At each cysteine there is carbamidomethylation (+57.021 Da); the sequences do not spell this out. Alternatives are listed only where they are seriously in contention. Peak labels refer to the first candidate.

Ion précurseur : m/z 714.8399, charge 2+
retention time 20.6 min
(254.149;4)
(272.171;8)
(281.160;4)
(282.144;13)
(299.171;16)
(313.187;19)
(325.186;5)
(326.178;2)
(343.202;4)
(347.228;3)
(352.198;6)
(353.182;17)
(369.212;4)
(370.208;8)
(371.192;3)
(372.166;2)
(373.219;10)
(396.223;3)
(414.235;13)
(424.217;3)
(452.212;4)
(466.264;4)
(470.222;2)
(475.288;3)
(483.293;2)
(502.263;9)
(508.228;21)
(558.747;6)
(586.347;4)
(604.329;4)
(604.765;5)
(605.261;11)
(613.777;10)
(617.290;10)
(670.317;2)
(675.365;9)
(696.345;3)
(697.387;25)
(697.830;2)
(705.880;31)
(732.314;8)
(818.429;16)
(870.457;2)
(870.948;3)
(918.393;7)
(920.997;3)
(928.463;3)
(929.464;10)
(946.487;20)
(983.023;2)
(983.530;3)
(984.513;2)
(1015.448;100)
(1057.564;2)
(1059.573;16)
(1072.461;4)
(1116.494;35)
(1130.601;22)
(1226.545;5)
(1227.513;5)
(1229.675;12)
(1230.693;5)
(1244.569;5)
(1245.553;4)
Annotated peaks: 313.187 is b3 | 373.219 is y3 | 396.223 is b4-H2O | 414.235 is b4 | 502.263 is y4 | 508.228 is y8++ | 558.747 is y9++ | 613.777 is y10-H2O++ | 617.290 is y5 | 670.317 is y11-H2O++ | 732.314 is y6 | 918.393 is y7 | 1015.448 is y8 | 1116.494 is y9 | 1226.545 is y10-H2O | 1227.513 is y10-NH3
Interpretation: ALQTPWDDEPTR (prob. 99%)
Mods: none; Monoisotopic mass: 1427.6681 Da; Precursor mass error: -2.0 ppm; Intensity explained: 43%; Bond coverage: 7 of 11; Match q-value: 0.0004; Measured neutral mass: 1427.665 Da; Peptide ends: one end was not made by the enzyme; Stretches of unproven order: A1-Q3, P10-R12

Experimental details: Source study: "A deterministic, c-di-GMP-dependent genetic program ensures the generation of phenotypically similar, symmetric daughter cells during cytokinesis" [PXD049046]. Organism of origin: Myxococcus xanthus. Recorded for this sample: material: cells; treatment: biotin 100 µM and cephalexin 35 µg/ml; time: 4 h; medium: 1% CTT liquid medium; extract: streptavidin enrichment of biotinylated proteins, on-bead tryptic digest. The digest was prepared with trypsin. MS2 spectra: HCD, acquired on Orbitrap Exploris 480.